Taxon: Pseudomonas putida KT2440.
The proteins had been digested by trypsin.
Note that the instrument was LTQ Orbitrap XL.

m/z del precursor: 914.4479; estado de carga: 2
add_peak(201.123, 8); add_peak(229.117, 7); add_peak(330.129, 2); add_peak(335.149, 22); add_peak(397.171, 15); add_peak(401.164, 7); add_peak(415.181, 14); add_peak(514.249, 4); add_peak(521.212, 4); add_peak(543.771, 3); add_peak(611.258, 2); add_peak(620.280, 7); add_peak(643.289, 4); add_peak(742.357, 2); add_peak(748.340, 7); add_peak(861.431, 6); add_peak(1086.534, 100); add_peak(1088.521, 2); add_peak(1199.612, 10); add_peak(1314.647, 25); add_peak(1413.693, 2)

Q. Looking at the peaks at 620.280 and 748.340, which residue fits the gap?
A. gap=128.060; residue=glutamine (Q); residue mass=128.059

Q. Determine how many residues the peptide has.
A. A total of 16 residues.

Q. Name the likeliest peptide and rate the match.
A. EVADVDLPQLQVADC(+57.02)R
Est. probability: 0.99

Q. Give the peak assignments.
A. a2 201.123, b2 229.117, int. DVD 330.129, y2 335.149, b4-H2O 397.171, int. ADVD 401.164, b4 415.181, b5 514.249, y4 521.212, y9^2+ 543.771, y5 620.280, b7 742.357, y6 748.340, y9 1086.534, y10 1199.612, y11 1314.647

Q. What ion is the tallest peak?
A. The peak at m/z 1086.534 is y9: the last 9 residues (PQLQVADCR), charge 1+.

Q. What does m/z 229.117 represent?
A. That's b2 at m/z 229.117, in other words the first 2 residues (EV), charge 1+.

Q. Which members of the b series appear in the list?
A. b2, b4, b5 and b7.

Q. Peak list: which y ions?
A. y2, y4, y5, y6, y9, y10 and y11.